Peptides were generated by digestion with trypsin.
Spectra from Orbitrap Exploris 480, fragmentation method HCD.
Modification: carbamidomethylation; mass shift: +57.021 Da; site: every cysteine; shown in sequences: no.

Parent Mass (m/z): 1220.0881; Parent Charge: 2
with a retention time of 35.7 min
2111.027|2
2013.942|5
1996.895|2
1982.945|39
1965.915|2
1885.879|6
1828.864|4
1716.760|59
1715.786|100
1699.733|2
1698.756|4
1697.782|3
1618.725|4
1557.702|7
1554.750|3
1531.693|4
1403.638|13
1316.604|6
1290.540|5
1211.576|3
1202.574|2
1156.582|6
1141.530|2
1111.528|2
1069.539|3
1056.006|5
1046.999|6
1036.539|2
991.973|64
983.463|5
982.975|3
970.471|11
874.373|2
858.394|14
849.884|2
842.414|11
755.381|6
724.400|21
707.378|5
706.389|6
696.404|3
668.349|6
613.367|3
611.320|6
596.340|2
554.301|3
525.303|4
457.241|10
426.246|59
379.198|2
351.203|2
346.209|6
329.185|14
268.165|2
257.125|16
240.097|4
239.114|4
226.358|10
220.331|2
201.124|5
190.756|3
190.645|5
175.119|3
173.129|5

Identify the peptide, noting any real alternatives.
SLQQPGLPSQSCSVQSSGGQPPGR (99%)

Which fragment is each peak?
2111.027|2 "unknown"
2013.942|5 "b20"
1996.895|2 "b20-NH3"
1982.945|39 "y20"
1965.915|2 "y20-NH3"
1885.879|6 "b19"
1828.864|4 "b18"
1716.760|59 "unknown"
1715.786|100 "y17"
1699.733|2 "unknown"
1698.756|4 "y17-NH3"
1697.782|3 "y17-H2O"
1618.725|4 "y16"
1557.702|7 "unknown"
1554.750|3 "unknown"
1531.693|4 "y15"
1403.638|13 "y14"
1316.604|6 "y13"
1290.540|5 "unknown"
1211.576|3 "p-NH3++"
1202.574|2 "unknown"
1156.582|6 "y12"
1141.530|2 "unknown"
1111.528|2 "y22-NH3++"
1069.539|3 "y11"
1056.006|5 "y21++"
1046.999|6 "y21-H2O++"
1036.539|2 "b10"
991.973|64 "y20++"
983.463|5 "y20-NH3++"
982.975|3 "y20-H2O++"
970.471|11 "y10"
874.373|2 "unknown"
858.394|14 "y17++"
849.884|2 "y17-NH3++"
842.414|11 "y9"
755.381|6 "y8"
724.400|21 "b7"
707.378|5 "b7-NH3"
706.389|6 "b7-H2O"
696.404|3 "a7"
668.349|6 "y7"
613.367|3 "unknown"
611.320|6 "b6"
596.340|2 "unknown"
554.301|3 "b5"
525.303|4 "unknown"
457.241|10 "b4"
426.246|59 "y4"
379.198|2 "unknown"
351.203|2 "unknown"
346.209|6 "unknown"
329.185|14 "b3"
268.165|2 "int PGL"
257.125|16 "int QQ"
240.097|4 "unknown"
239.114|4 "unknown"
226.358|10 "unknown"
220.331|2 "unknown"
201.124|5 "b2"
190.756|3 "unknown"
190.645|5 "unknown"
175.119|3 "y1"
173.129|5 "a2"

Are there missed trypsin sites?
The peptide contains none.

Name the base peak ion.
The peak at m/z 1715.786 is y17: the last 17 residues (PSQSCSVQSSGGQPPGR), charge 1+.

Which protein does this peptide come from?
CREB-regulated transcription coactivator 2 (CRTC2, Q53ET0), residues 504 to 527.

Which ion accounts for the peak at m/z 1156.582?
The peak at m/z 1156.582 is the ion y12, which here means the last 12 residues (SVQSSGGQPPGR), charge 1+.